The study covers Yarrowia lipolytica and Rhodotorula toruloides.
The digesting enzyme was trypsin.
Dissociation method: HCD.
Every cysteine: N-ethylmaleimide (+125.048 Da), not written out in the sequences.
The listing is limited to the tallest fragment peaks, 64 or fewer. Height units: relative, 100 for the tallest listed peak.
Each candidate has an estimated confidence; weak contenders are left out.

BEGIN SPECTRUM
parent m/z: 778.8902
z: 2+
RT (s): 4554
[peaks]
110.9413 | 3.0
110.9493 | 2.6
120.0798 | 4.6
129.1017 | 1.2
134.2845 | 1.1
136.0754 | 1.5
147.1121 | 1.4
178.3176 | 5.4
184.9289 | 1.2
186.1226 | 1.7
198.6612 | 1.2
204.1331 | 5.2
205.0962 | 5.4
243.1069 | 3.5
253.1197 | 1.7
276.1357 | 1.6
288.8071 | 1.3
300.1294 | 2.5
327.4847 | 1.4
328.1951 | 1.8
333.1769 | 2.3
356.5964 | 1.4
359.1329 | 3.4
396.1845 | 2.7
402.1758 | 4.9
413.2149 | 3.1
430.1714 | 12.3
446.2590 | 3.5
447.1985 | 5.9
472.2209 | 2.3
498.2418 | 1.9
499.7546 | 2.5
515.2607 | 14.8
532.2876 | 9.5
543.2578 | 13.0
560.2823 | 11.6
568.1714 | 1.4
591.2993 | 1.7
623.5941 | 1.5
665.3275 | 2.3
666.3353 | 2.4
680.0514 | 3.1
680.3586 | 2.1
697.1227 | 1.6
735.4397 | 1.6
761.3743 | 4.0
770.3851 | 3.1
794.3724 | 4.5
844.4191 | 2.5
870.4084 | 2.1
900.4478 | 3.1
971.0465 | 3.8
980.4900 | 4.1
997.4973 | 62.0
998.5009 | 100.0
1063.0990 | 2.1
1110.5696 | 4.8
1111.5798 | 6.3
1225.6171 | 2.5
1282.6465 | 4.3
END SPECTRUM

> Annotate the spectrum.
ion	m/z
y1	147.1121
y2	204.1331
y3	333.1769
y4	446.2590
y6	680.3586
y8	900.4478
y9	997.4973
y10	1110.5696
b2	205.0962
b3	276.1357
b5	447.1985
b6	560.2823
y1-H2O	129.1017
y2-H2O	186.1226
y7-H2O^2+	413.2149
b5-NH3	430.1714
b6-NH3	543.2578
a6	532.2876
parent-NH3^2+	770.3851
int(AGN)	243.1069
int(GAGN)	300.1294
int(PGYSFL)	665.3275
immonium F	120.0798
immonium Y	136.0754
y10 isotope	1111.5798

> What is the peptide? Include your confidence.
#1 FGAGNIPGYSFLEGK (0.99)

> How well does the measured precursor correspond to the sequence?
Error in ppm: -0.8 (calculated m/z 778.8908).